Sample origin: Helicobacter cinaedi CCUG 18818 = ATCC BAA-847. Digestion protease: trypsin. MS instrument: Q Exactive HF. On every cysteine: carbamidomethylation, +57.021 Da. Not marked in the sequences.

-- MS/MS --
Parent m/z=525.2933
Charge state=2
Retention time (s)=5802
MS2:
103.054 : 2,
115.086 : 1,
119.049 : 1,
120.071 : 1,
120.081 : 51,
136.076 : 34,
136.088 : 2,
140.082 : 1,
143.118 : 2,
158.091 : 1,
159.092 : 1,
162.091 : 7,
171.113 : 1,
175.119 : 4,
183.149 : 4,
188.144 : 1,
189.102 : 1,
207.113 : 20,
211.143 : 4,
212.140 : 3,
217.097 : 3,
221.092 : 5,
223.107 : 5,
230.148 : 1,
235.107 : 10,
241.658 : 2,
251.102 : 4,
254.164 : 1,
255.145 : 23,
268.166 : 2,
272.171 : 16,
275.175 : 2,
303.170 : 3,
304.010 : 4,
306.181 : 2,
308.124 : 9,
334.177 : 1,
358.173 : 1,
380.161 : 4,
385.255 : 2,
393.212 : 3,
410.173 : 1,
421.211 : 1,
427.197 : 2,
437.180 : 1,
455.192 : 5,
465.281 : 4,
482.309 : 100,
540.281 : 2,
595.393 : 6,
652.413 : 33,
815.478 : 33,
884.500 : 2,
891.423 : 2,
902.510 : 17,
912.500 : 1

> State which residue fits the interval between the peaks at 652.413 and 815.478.
Measured gap 163.065 versus residue mass 163.063: a match to tyrosine (Y).

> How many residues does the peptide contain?
Residues: 9.

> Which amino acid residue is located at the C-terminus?
It is arginine (R).

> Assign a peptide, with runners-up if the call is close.
FSYGIPIPR [99%]

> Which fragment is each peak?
{"175.119": "y1", "272.171": "y2", "385.255": "y3", "482.309": "y4", "241.658": "y4 2+", "595.393": "y5", "652.413": "y6", "815.478": "y7", "902.510": "y8", "235.107": "b2", "455.192": "b4", "158.091": "y1-NH3", "255.145": "y2-NH3", "465.281": "y4-NH3", "884.500": "y8-H2O", "217.097": "b2-H2O", "380.161": "b3-H2O", "437.180": "b4-H2O", "207.113": "a2", "427.197": "a4", "143.118": "internal-GI-CO", "171.113": "internal-GI", "183.149": "internal-IP-CO", "211.143": "internal-IP", "221.092": "internal-YG", "223.107": "internal-SY-CO", "251.102": "internal-SY", "268.166": "internal-GIP", "308.124": "internal-SYG", "334.177": "internal-YGI", "421.211": "internal-SYGI", "120.081": "imm(F)", "136.076": "imm(Y)"}